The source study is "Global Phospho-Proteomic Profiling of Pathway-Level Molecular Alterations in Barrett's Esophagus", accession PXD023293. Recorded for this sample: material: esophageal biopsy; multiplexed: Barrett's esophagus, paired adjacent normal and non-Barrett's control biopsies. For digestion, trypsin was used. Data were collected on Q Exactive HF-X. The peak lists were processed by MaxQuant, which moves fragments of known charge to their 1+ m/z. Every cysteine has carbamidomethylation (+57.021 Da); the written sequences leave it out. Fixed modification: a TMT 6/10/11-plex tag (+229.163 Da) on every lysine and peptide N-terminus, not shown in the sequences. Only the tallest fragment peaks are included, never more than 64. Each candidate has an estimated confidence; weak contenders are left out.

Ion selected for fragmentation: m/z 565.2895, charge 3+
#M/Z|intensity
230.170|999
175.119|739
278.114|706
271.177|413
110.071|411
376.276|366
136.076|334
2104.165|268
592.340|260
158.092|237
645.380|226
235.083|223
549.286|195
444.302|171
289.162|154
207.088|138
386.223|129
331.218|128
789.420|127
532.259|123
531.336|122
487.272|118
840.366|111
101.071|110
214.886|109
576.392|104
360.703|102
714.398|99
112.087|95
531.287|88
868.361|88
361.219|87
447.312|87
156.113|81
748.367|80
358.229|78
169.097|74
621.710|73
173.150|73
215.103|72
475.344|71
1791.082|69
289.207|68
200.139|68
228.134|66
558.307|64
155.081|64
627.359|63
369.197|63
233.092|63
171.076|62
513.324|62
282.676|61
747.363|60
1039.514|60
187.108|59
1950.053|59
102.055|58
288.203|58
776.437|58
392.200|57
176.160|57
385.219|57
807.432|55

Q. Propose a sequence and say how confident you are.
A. TLSNSSQSELENR - 0.99

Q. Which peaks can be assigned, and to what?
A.
| m/z | ion |
|---|---|
| 230.170 | intact tag |
| 175.119 | y(1) |
| 158.092 | y(1)-NH3 |
| 645.380 | b(4) |
| 444.302 | b(2) |
| 289.162 | y(2) |
| 331.218 | b(1) |
| 531.336 | b(3) |
| 101.071 | immonium Q |
| 714.398 | b(5)-H2O |
| 112.087 | immonium R-NH3 |
| 531.287 | y(4) |
| 513.324 | b(3)-H2O |
| 747.363 | y(6) |
| 102.055 | immonium E |